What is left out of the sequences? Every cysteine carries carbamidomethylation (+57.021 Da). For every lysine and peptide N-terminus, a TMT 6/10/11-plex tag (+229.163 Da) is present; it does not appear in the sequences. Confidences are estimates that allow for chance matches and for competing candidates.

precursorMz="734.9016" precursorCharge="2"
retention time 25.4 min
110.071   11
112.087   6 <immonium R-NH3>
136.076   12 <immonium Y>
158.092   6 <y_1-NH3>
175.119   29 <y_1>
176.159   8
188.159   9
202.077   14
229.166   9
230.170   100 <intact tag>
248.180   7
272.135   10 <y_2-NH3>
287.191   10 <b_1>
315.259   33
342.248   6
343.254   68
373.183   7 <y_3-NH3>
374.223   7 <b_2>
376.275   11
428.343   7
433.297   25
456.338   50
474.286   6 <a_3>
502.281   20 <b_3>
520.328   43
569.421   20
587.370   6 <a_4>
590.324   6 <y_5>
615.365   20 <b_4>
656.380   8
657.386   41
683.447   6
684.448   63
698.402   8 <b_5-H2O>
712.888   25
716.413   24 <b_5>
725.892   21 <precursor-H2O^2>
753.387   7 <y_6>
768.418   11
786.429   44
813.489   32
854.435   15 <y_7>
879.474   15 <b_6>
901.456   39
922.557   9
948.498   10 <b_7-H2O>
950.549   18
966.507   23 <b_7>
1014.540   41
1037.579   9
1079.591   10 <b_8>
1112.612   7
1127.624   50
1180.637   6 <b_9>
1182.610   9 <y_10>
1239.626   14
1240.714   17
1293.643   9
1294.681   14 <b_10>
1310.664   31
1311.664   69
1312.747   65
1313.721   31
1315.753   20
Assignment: GSQLTYSLTNR
Reliability: 0.99
Modifications: only the fixed ones
Chemical formula: C60[13C]4H106N17[15N]O21
Monoisotopic mass: 1467.7884 Da
Cleavages seen: 10 of 10
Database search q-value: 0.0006
Neutral mass: 1467.789 Da

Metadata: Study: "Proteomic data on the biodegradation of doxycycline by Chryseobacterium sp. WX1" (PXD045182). organism=Chryseobacterium sp. P567. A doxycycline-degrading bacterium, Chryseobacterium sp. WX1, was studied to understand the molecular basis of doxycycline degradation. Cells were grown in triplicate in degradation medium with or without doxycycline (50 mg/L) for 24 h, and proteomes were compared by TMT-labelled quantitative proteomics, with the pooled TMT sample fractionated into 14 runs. The sample: strain: WX1; material: cells; time: 24 h; medium: doxycycline degradation medium. Proteolysis was carried out with trypsin. Fragmentation was carried out by HCD, with Orbitrap Exploris 480 as the instrument.